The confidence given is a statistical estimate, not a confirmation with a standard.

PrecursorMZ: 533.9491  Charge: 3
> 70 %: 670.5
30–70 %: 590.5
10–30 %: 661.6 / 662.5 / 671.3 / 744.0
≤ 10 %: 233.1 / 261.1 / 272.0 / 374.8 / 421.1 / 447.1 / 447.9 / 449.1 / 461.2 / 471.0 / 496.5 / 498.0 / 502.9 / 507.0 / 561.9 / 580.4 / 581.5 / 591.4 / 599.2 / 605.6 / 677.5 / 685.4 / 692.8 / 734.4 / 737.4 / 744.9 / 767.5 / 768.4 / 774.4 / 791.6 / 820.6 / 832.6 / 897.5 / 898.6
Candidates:
#1 IFC(+57.02)GPGHGISIGSLGK 99%
Mods: carbamidomethylation on C3
Formula: C71H114N20O20S
Monoisotopic mass: 1598.8239 Da
Explained intensity: 63%
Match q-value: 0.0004
Observed mass: 1598.825 Da
Fragment ions:
670.5,y14^2
590.5,y13^2
661.6,y14-H2O^2 or y7
744.0,y15^2
496.5,y15^3
233.1,a2
261.1,b2
421.1,b3
774.4,y8

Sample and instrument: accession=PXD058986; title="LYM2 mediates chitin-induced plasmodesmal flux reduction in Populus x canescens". In terms of species, the sample is from Populus tremula x Populus alba. Sample conditions: strain: INRA 717-1B4; material: leaf; extract: chitin bead affinity pull-down, SDS-PAGE gel slice in-gel tryptic digest. Digest: trypsin. Instrument: LTQ Orbitrap Velos. The fragment scans are low resolution (about ±0.5 m/z).